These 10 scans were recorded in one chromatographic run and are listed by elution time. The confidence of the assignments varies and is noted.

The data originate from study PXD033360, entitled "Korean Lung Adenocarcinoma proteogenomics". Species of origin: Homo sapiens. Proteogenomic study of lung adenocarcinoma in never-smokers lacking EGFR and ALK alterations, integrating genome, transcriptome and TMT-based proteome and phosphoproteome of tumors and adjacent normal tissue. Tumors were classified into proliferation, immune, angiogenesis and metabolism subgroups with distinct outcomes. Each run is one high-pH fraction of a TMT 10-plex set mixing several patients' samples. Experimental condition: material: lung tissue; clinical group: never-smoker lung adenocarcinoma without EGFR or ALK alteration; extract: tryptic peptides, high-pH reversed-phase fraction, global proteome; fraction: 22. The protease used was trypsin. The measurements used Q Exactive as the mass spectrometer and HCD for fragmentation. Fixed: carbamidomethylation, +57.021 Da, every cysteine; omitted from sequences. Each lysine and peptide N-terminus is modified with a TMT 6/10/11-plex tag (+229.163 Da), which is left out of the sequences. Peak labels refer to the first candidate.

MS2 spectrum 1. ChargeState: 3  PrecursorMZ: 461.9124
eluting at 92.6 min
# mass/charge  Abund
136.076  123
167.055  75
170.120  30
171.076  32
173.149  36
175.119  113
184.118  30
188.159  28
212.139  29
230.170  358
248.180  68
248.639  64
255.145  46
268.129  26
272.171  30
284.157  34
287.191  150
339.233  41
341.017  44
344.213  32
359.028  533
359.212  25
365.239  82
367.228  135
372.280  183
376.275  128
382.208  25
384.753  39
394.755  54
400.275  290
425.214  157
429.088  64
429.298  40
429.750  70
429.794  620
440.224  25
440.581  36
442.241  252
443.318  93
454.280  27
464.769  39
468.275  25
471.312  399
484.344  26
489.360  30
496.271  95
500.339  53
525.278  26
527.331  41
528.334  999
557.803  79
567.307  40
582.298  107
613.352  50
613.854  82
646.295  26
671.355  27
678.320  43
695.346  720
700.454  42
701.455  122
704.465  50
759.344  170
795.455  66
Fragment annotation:
| m/z | ion |
|---|---|
| 175.119 | y1 |
| 272.171 | y2 |
| 442.241 | y4 |
| 646.295 | y6 |
| 759.344 | y7 |
| 287.191 | b1 |
| 400.275 | b2 |
| 471.312 | b3 |
| 528.334 | b4 |
| 795.455 | b7 |
| 255.145 | y2-NH3 |
| 425.214 | y4-NH3 |
| 525.278 | y5-CH4SO |
| 582.298 | y6-CH4SO |
| 695.346 | y7-CH4SO |
| 372.280 | a2 |
| 443.318 | a3 |
| 500.339 | a4 |
| 440.581 | prec-CH4SO^3 |
| 268.129 | int(GPP(+15.99)) |
| 230.170 | tag ion |
First choice: GLAGPP(+15.99)GM(+15.99)P(+15.99)GPR
Posterior probability: 0.75
Other possibilities: something unlisted [0.25]
Neutral mass: 1382.715 Da

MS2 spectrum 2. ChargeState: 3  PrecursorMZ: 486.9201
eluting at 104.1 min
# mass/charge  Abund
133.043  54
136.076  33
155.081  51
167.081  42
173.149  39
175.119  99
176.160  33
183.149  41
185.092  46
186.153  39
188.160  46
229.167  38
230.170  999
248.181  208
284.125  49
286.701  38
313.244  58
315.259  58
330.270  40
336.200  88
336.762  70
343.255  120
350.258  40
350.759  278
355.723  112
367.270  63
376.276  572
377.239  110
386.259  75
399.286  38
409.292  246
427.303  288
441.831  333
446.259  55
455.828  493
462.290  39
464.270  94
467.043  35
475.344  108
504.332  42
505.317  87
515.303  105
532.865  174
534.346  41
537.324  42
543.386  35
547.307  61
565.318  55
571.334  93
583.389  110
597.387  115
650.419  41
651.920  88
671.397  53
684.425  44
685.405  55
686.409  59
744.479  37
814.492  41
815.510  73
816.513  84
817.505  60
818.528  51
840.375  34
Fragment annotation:
| m/z | ion |
|---|---|
| 376.276 | y1 |
| 504.332 | y2 |
| 377.239 | b1 |
| 464.270 | b2 |
| 565.318 | b3 |
| 840.375 | b5 |
| 446.259 | b2-H2O |
| 547.307 | b3-H2O |
| 537.324 | a3 |
| 133.043 | immonium C(cam) |
| 230.170 | tag ion |
First choice: FSTCDNQK picked at isotope +1
Posterior probability: 0.98
Molecular formula: C56[13C]8H102N14[15N]2O20S; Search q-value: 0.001; Neutral mass: 1457.738 Da (M+1 peak); Order not fixed by the main ion series: C4-D5

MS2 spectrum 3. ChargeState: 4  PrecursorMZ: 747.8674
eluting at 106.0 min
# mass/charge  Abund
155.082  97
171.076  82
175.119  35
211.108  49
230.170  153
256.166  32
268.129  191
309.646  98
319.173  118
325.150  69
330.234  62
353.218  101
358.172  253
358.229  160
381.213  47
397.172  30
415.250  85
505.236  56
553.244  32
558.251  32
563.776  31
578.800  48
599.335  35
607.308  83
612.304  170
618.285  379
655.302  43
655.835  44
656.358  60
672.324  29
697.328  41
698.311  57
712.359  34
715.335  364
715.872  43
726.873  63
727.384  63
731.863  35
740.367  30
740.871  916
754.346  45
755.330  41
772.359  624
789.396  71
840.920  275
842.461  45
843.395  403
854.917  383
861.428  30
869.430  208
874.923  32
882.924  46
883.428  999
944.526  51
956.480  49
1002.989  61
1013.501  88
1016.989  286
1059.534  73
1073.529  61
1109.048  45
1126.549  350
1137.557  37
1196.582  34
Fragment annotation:
| m/z | ion |
|---|---|
| 175.119 | y1 |
| 319.173 | y3 |
| 505.236 | y5 |
| 618.285 | y6 |
| 309.646 | y6^2 |
| 715.335 | y7 |
| 358.172 | y7^2 |
| 772.359 | y8 |
| 843.395 | y9 |
| 956.480 | y10 |
| 1013.501 | y11 |
| 1126.549 | y12 |
| 563.776 | y12^2 |
| 612.304 | y13^2 |
| 358.229 | b1 |
| 415.250 | b2 |
| 599.335 | b4 |
| 656.358 | b5 |
| 578.800 | b10^2 |
| 607.308 | b11^2 |
| 655.835 | b12^2 |
| 712.359 | b13^2 |
| 740.871 | b14^2 |
| 789.396 | b15^2 |
| 854.917 | b16^2 |
| 883.428 | b17^2 |
| 1016.989 | b20^2 |
| 1073.529 | b21^2 |
| 1109.048 | b22^2 |
| 1137.557 | b23^2 |
| 697.328 | y7-H2O |
| 698.311 | y7-NH3 |
| 754.346 | y8-H2O |
| 755.330 | y8-NH3 |
| 1196.582 | b11-NH3 |
| 731.863 | b14-H2O^2 |
| 330.234 | a1 |
| 155.082 | int(GP) |
| 171.076 | int(P(+15.99)G) |
| 211.108 | int(PP(+15.99)) |
| 268.129 | int(GPP(+15.99)) |
| 325.150 | int(GPP(+15.99)G) |
| 381.213 | int(PP(+15.99)GL) |
| 397.172 | int(PP(+15.99)GE) |
| 553.244 | int(PP(+15.99)GPMG) |
| 230.170 | tag ion |
First choice: QGPSGASGERGPP(+15.99)GPMGPP(+15.99)GLAGPP(+15.99)GESGR
Posterior probability: 0.75
Other possibilities: something unlisted [0.25]
Neutral mass: 2987.440 Da

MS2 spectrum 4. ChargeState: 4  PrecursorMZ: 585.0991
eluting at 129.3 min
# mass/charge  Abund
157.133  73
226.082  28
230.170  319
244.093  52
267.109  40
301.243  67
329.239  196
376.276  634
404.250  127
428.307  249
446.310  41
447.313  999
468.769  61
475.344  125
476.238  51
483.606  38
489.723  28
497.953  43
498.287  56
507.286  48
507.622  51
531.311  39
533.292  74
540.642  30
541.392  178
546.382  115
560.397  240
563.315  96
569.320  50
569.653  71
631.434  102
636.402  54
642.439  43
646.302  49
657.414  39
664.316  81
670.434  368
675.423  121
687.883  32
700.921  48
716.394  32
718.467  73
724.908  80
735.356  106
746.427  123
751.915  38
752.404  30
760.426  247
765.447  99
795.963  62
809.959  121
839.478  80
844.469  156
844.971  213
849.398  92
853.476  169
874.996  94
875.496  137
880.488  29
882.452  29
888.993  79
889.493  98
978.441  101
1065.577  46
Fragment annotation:
| m/z | ion |
|---|---|
| 376.276 | y1 |
| 447.313 | y2 |
| 560.397 | y3 |
| 631.434 | y4 |
| 718.467 | y5 |
| 636.402 | y11^2 |
| 700.921 | y12^2 |
| 765.447 | y13^2 |
| 329.239 | b1 |
| 428.307 | b2 |
| 541.392 | b3 |
| 670.434 | b4 |
| 404.250 | b5^2 |
| 468.769 | b6^2 |
| 1065.577 | b7 |
| 533.292 | b7^2 |
| 724.908 | b11^2 |
| 483.606 | b11^3 |
| 760.426 | b12^2 |
| 507.286 | b12^3 |
| 809.959 | b13^2 |
| 853.476 | b14^2 |
| 569.320 | b14^3 |
| 888.993 | b15^2 |
| 889.493 | y15-H2O^2 |
| 687.883 | b10-NH3^2 |
| 716.394 | b11-NH3^2 |
| 751.915 | b12-NH3^2 |
| 844.469 | b14-H2O^2 |
| 880.488 | b15-NH3^2 |
| 301.243 | a1 |
| 642.439 | a4 |
| 267.109 | int(EH) |
| 230.170 | tag ion |
| 507.622 | b12^3 iso1 |
| 569.653 | b14^3 iso1 |
| 844.971 | b14-H2O^2 iso1 |
First choice: VVLEHEEVRAGAVSALAK picked at isotope +1
Posterior probability: 0.99
Molecular formula: C98[13C]8H180N26[15N]2O30; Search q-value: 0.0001; Neutral mass: 2336.367 Da (M+1 peak); Order not fixed by the main ion series: V8-G11

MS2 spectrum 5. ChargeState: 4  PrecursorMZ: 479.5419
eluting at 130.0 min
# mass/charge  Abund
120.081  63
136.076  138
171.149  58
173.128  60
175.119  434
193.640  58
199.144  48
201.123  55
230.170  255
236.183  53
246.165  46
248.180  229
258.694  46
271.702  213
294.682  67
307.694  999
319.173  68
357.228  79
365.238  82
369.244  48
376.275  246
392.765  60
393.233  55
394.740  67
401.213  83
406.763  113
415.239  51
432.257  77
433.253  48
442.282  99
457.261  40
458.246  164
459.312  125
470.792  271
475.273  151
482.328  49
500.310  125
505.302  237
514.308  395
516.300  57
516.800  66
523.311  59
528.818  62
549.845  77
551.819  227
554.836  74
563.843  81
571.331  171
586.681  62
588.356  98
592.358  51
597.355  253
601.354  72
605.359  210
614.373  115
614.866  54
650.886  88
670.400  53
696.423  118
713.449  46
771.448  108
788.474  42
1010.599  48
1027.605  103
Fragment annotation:
| m/z | ion |
|---|---|
| 175.119 | y1 |
| 475.273 | y4 |
| 588.356 | y5 |
| 294.682 | y5^2 |
| 788.474 | y7 |
| 394.740 | y7^2 |
| 516.300 | y10^2 |
| 551.819 | y11^2 |
| 601.354 | y12^2 |
| 650.886 | y13^2 |
| 193.640 | b1^2 |
| 307.694 | b3^2 |
| 713.449 | b4 |
| 357.228 | b4^2 |
| 406.763 | b5^2 |
| 442.282 | b6^2 |
| 470.792 | b7^2 |
| 1027.605 | b8 |
| 514.308 | b8^2 |
| 563.843 | b9^2 |
| 457.261 | y4-H2O |
| 458.246 | y4-NH3 |
| 571.331 | y5-NH3 |
| 670.400 | y6-NH3 |
| 771.448 | y7-NH3 |
| 482.328 | b2-NH3 |
| 597.355 | b3-NH3 |
| 696.423 | b4-NH3 |
| 505.302 | b8-H2O^2 |
| 554.836 | b9-H2O^2 |
| 605.359 | b10-H2O^2 |
| 171.149 | int(VV-CO) |
| 173.128 | int(VT-CO) |
| 199.144 | int(VV) |
| 201.123 | int(VT) |
| 230.170 | tag ion |
| 516.800 | y10^2 iso1 |
First choice: RLDVVAGSVTVLSGRR picked at isotope +1
Posterior probability: 0.99
Molecular formula: C79[13C]4H149N26[15N]O24; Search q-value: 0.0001; Neutral mass: 1914.138 Da (M+1 peak); Order not fixed by the main ion series: L2-D3, T10-V11, S13-R15

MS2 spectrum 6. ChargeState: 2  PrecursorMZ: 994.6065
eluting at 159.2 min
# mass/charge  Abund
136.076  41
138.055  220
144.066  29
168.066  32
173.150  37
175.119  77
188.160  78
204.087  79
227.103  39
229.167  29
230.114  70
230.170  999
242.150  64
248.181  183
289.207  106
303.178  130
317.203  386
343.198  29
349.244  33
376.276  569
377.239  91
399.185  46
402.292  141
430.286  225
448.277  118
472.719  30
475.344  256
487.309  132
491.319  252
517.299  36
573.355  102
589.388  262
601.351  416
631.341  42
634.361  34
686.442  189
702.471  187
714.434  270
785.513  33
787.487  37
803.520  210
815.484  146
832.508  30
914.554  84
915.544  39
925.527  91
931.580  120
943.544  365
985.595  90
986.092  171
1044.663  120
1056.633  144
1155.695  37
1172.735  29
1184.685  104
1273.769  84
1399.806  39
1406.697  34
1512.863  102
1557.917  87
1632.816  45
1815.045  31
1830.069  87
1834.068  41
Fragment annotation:
| m/z | ion |
|---|---|
| 376.276 | y1 |
| 475.344 | y2 |
| 589.388 | y3 |
| 702.471 | y4 |
| 803.520 | y5 |
| 931.580 | y6 |
| 1044.663 | y7 |
| 1273.769 | y9 |
| 1557.917 | y12 |
| 317.203 | b1 |
| 430.286 | b2 |
| 487.309 | b3 |
| 601.351 | b4 |
| 714.434 | b5 |
| 815.484 | b6 |
| 943.544 | b7 |
| 1056.633 | b8 |
| 1184.685 | b9 |
| 1512.863 | b12 |
| 785.513 | y5-H2O |
| 914.554 | y6-NH3 |
| 1155.695 | y8-NH3 |
| 925.527 | b7-H2O |
| 289.207 | a1 |
| 402.292 | a2 |
| 573.355 | a4 |
| 686.442 | a5 |
| 787.487 | a6 |
| 915.544 | a7 |
| 985.595 | prec-NH3^2 |
| 230.114 | int(TQ) |
| 242.150 | int(QL) |
| 343.198 | int(LTQ) |
| 230.170 | tag ion |
| 986.092 | prec-NH3^2 iso1 |
First choice: SIGNLTQLQTLNVK picked at isotope +1
Posterior probability: 0.99
Molecular formula: C82[13C]8H157N21[15N]2O26; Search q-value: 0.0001; Neutral mass: 1987.198 Da (M+1 peak); Order not fixed by the main ion series: none

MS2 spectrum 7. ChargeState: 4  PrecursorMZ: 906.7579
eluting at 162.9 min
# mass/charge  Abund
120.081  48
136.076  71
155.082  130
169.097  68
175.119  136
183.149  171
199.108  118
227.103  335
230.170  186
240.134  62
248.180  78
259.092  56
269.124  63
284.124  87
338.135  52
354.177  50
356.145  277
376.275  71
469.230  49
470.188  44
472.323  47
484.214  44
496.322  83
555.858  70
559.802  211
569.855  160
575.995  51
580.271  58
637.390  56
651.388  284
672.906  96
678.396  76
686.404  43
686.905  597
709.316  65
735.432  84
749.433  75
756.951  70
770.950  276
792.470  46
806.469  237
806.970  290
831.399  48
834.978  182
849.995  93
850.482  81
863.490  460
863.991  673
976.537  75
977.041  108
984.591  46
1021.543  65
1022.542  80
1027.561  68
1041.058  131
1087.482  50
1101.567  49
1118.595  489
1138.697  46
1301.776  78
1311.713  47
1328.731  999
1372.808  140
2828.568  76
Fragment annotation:
| m/z | ion |
|---|---|
| 175.119 | y1 |
| 472.323 | y4 |
| 749.433 | y6 |
| 850.482 | y7 |
| 1021.543 | y9 |
| 1118.595 | y10 |
| 559.802 | y10^2 |
| 1328.731 | y12 |
| 496.322 | b4^2 |
| 1138.697 | b5 |
| 569.855 | b5^2 |
| 1301.776 | b6 |
| 651.388 | b6^2 |
| 1372.808 | b7 |
| 686.905 | b7^2 |
| 735.432 | b8^2 |
| 770.950 | b9^2 |
| 806.469 | b10^2 |
| 834.978 | b11^2 |
| 863.490 | b12^2 |
| 976.537 | b14^2 |
| 1041.058 | b15^2 |
| 1101.567 | y10-NH3 |
| 1311.713 | y12-NH3 |
| 678.396 | b7-NH3^2 |
| 155.082 | int(GP) |
| 169.097 | int(AP) |
| 199.108 | int(PE-CO) |
| 227.103 | int(PE) |
| 240.134 | int(APA) |
| 259.092 | int(EE) |
| 269.124 | int(PGN) |
| 284.124 | int(GPE) |
| 338.135 | int(PEE-H2O) |
| 354.177 | int(PAAGG) |
| 356.145 | int(PEE) |
| 469.230 | int(PEEL) |
| 484.214 | int(PGNTN) |
| 120.081 | immonium F |
| 136.076 | immonium Y |
| 230.170 | tag ion |
| 806.970 | b10^2 iso1 |
| 863.991 | b12^2 iso1 |
| 977.041 | b14^2 iso1 |
| 1022.542 | y9 iso1 |
First choice: QYKLFYAPAAGGPEELVPIPGNTNYAILR picked at isotope +3
Posterior probability: 0.98
Molecular formula: C164[13C]8H264N38[15N]2O45; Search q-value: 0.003; Neutral mass: 3623.002 Da (M+3 peak); Order not fixed by the main ion series: Q1-L4, P13-E14, L16-V17, P18-I19, G21-N22, N24-Y25, A26-L28

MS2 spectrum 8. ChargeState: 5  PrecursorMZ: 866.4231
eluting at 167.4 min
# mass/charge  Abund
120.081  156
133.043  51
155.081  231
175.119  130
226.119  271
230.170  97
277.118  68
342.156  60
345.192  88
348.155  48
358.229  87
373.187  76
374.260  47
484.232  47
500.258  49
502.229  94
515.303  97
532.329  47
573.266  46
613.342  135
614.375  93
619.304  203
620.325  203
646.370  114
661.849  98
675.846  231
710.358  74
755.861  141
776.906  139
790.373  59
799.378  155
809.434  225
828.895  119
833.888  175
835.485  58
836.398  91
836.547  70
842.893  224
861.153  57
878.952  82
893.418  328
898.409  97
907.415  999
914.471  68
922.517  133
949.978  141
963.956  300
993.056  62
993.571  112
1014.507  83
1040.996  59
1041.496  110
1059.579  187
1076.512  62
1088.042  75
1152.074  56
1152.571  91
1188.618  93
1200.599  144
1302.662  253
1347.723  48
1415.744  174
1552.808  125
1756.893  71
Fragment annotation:
| m/z | ion |
|---|---|
| 175.119 | y1 |
| 532.329 | y4 |
| 646.370 | y5 |
| 809.434 | y6 |
| 922.517 | y7 |
| 1059.579 | y8 |
| 1188.618 | y9 |
| 1302.662 | y10 |
| 1415.744 | y11 |
| 1552.808 | y12 |
| 776.906 | y12^2 |
| 1756.893 | y14 |
| 878.952 | y14^2 |
| 914.471 | y15^2 |
| 1014.507 | y17^2 |
| 1088.042 | y18^2 |
| 1152.074 | y20^2 |
| 1200.599 | y21^2 |
| 358.229 | b1 |
| 620.325 | b3 |
| 836.398 | b5 |
| 619.304 | b9^2 |
| 675.846 | b10^2 |
| 755.861 | b11^2 |
| 799.378 | b12^2 |
| 842.893 | b13^2 |
| 907.415 | b14^2 |
| 963.956 | b15^2 |
| 1040.996 | b17^2 |
| 1076.512 | b18^2 |
| 515.303 | y4-NH3 |
| 790.373 | b12-H2O^2 |
| 833.888 | b13-H2O^2 |
| 898.409 | b14-H2O^2 |
| 155.081 | int(PG) |
| 226.119 | int(PGA) |
| 277.118 | int(FE) |
| 342.156 | int(GFH) |
| 348.155 | int(AFE) |
| 373.187 | int(PGAF) |
| 502.229 | int(PGAFE) |
| 573.266 | int(PGAFEA) |
| 120.081 | immonium F |
| 133.043 | immonium C(cam) |
| 230.170 | tag ion |
| 1041.496 | b17^2 iso1 |
| 1152.571 | y20^2 iso1 |
First choice: QFDTDRSGTICSSELPGAFEAAGFHLNEHLYNMIIR picked at isotope +2
Posterior probability: 0.99
Molecular formula: C187[13C]4H290N51[15N]O59S2; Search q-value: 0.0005; Neutral mass: 4327.079 Da (M+2 peak); Order not fixed by the main ion series: F2-D3, T4-D5, R6-T9, E20-A21, G23-F24, M33-I35

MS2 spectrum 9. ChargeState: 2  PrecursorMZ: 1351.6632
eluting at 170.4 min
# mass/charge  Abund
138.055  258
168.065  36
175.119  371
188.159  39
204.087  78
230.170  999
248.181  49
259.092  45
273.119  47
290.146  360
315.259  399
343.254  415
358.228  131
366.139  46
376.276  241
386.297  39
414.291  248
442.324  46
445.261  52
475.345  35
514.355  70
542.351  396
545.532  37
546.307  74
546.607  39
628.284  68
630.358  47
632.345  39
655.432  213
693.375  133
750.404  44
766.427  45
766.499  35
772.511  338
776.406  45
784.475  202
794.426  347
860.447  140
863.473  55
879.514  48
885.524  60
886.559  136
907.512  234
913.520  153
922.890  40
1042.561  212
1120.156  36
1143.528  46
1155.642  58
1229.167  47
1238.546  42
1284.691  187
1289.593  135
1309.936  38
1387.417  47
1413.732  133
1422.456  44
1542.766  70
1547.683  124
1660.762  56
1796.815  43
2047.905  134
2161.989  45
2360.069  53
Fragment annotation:
| m/z | ion |
|---|---|
| 175.119 | y1 |
| 290.146 | y2 |
| 630.358 | y5 |
| 860.447 | y7 |
| 1289.593 | y11 |
| 1547.683 | y13 |
| 1660.762 | y14 |
| 2047.905 | y17 |
| 2360.069 | y20 |
| 343.254 | b1 |
| 414.291 | b2 |
| 542.351 | b3 |
| 655.432 | b4 |
| 784.475 | b5 |
| 913.520 | b6 |
| 1042.561 | b7 |
| 1155.642 | b8 |
| 1284.691 | b9 |
| 1413.732 | b10 |
| 1542.766 | b11 |
| 273.119 | y2-NH3 |
| 1143.528 | y10-NH3 |
| 315.259 | a1 |
| 386.297 | a2 |
| 514.355 | a3 |
| 885.524 | a6 |
| 259.092 | int(EE) |
| 230.170 | tag ion |
First choice: IAQLEEELEEEQGN(+0.98)TELINDR
Posterior probability: 0.95
Molecular formula: C110[13C]4H185N28[15N]O46; Neutral mass: 2701.312 Da; Order not fixed by the main ion series: Q12-N14, T15-E16, L17-N19

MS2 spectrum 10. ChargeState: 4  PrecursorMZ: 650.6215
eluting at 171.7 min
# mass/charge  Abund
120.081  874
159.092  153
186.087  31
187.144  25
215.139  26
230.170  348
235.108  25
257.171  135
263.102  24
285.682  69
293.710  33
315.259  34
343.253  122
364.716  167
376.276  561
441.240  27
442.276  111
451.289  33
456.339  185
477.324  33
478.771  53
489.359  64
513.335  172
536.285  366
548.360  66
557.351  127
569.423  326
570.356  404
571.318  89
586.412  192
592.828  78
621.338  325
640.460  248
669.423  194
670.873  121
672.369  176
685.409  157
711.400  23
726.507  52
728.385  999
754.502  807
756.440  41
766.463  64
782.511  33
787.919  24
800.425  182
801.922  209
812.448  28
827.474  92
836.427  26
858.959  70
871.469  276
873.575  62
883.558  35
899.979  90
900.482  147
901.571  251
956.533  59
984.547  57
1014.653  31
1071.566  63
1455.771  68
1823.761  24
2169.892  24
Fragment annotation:
| m/z | ion |
|---|---|
| 376.276 | y1 |
| 513.335 | y2 |
| 257.171 | y2^2 |
| 570.356 | y3 |
| 285.682 | y3^2 |
| 669.423 | y4 |
| 782.511 | y5 |
| 883.558 | y6 |
| 364.716 | b4^2 |
| 956.533 | b6 |
| 478.771 | b6^2 |
| 1071.566 | b7 |
| 536.285 | b7^2 |
| 592.828 | b8^2 |
| 621.338 | b9^2 |
| 670.873 | b10^2 |
| 1455.771 | b11 |
| 728.385 | b11^2 |
| 801.922 | b12^2 |
| 711.400 | b4-NH3 |
| 899.979 | b14-H2O^2 |
| 187.144 | int(LT-CO) |
| 215.139 | int(LT) |
| 235.108 | int(DF-CO) |
| 263.102 | int(DF) |
| 120.081 | immonium F |
| 230.170 | tag ion |
| 900.482 | b14-H2O^2 iso1 |
First choice: QRVDVEDLGVDFLTIVGHK picked at isotope +1
Posterior probability: 0.99
Molecular formula: C111[13C]8H194N28[15N]2O34; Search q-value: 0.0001; Neutral mass: 2598.457 Da (M+1 peak); Order not fixed by the main ion series: Q1-D4, V5-E6